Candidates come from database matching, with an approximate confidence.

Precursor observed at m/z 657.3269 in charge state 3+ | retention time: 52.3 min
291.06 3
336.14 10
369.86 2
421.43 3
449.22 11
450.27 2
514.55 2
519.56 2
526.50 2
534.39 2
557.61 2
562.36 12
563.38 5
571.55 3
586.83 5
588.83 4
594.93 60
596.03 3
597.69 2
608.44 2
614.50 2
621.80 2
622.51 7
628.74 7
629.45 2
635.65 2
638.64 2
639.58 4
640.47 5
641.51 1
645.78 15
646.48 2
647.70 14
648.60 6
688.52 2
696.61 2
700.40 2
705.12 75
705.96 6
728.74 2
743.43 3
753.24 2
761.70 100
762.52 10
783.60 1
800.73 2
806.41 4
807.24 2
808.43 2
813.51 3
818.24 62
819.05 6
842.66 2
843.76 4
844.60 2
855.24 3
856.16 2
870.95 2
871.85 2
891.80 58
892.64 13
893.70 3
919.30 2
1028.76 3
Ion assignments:
mz,ion
647.70,y(11)++
705.12,y(12)++
761.70,y(13)++
818.24,y(14)++
891.80,y(15)++
594.93,y(15)+++
336.14,b(3)
449.22,b(4)
562.36,b(5)
450.27,b(4) isotope
563.38,b(5) isotope
Plausible peptides:
  GMFLIDNQEAIKNEYGK | 0.90
Calculated monoisotopic mass: 1968.9615 Da
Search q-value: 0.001
Neutral mass: 1968.959 Da

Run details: The sample: run type: fraction series; organism: Methanosaeta and Candidatus Velamenicoccus archaeovorus (enrichment culture); material: cells; medium: methanogenic medium with limonene as carbon source; fraction: gel slice 10. The protease here was trypsin. These are CID spectra acquired on LTQ Orbitrap Velos. Fragment m/z values are accurate only to about 0.5.